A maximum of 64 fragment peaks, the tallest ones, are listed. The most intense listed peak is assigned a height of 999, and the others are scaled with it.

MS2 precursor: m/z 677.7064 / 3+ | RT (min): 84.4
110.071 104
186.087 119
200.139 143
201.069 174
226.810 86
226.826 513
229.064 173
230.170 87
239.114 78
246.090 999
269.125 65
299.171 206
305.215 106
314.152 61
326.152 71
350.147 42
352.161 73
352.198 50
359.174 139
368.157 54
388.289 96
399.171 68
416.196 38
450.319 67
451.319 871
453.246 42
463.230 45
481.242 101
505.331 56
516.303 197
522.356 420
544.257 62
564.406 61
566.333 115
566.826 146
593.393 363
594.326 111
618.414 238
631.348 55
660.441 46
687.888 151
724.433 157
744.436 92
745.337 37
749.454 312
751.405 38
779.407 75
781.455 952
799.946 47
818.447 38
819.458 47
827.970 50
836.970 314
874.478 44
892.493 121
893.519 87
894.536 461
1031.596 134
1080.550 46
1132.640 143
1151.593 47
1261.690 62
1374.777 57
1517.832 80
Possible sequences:
#1 MNIGQILETHLGMAAK(+304.21) | 99%
PTMs: a TMTpro tag on K16 | Precursor neutral mass: 2030.097 Da | Residues the ladder does not order: M1-N2
Assigned peaks:
451.319  y1 +K(+304.21)
522.356  y2 +A
593.393  y3 +A
724.433  y4 +M
781.455  y5 +G
894.536  y6 +L
1031.596  y7 +H
516.303  y7^2
1132.640  y8 +T
566.826  y8^2
1261.690  y9 +E
631.348  y9^2
1374.777  y10 +L
687.888  y10^2
744.436  y11^2 +I
836.970  y13^2 +GQ
893.519  y14^2 +I
246.090  b2 +MN
359.174  b3 +I
416.196  b4 +G
544.257  b5 +Q
505.331  y2-17
799.946  y12-17^2
827.970  y13-18^2
229.064  b2-17
399.171  b4-17
186.087  internal GQ
239.114  internal TH
299.171  internal IGQ
350.147  internal ETH-18
352.198  internal THL
368.157  internal ETH
481.242  internal LETH
110.071  immonium H
305.215  cleaved tag

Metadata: Digestion was done with trypsin. Instrument = Orbitrap Fusion Lumos.